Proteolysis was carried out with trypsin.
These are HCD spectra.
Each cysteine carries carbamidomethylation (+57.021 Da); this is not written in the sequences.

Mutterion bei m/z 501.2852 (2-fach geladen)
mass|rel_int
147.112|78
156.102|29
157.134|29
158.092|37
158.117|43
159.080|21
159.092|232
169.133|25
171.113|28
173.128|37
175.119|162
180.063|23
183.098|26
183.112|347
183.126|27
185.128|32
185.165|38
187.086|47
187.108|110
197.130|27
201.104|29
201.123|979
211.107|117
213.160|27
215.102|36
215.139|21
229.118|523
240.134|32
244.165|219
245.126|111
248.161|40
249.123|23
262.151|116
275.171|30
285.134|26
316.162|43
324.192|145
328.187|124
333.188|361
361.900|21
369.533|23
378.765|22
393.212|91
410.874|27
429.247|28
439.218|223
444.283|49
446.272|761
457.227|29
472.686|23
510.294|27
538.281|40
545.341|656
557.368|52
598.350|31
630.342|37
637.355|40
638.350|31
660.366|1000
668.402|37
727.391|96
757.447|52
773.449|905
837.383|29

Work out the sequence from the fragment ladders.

The precursor's neutral mass is 1000.556 Da, given m/z 501.2852 and charge 2+.

y series (read from the C-terminus; start 19.018, water plus a proton):
y1 175.119: +156.101 = R
y2 262.151: +87.032 = S
y3 333.188: +71.037 = A
y4 446.272: +113.084 = L/I
y5 545.341: +99.069 = V
y6 660.366: +115.025 = D
y7 773.449: +113.083 = L/I
Difference between MH+ and the last y ion: 228.11 = perhaps D + L/I, or E + V (order unknown)

For the b series, read from the N-terminus and start from a proton (1.007):
b2 229.118: +228.111 = perhaps D + L/I, or E + V, or M + P (order unknown)
b4 457.227: +228.109 = perhaps D + L/I, or E + V, or M + P (order unknown)

Together the steps give [228.111]LDVLASR, with each open stretch written as its mass. Read L as L or I.

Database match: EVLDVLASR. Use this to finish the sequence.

228.111: EV, 228.111 by calculation
Total: 1000.555 Da calculated, 1000.556 Da from the precursor.

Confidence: 0.99
Assignments:
y1 +R: 175.119
y2 +S: 262.151
y3 +A: 333.188
y4 +L: 446.272
y5 +V: 545.341
y6 +D: 660.366
y7 +L: 773.449
b2 +EV: 229.118
b4 +LD: 457.227
y1-NH3: 158.092
y2-NH3: 245.126
y3-NH3: 316.162
y4-NH3: 429.247
b2-H2O: 211.107
b3-H2O: 324.192
b4-H2O: 439.218
b5-H2O: 538.281
a2: 201.123
internal-LA-CO: 157.134
internal-LA: 185.128
internal-VL-CO: 185.165
internal-DV-CO: 187.108
internal-VL: 213.160
internal-DV: 215.102
internal-VLD: 328.187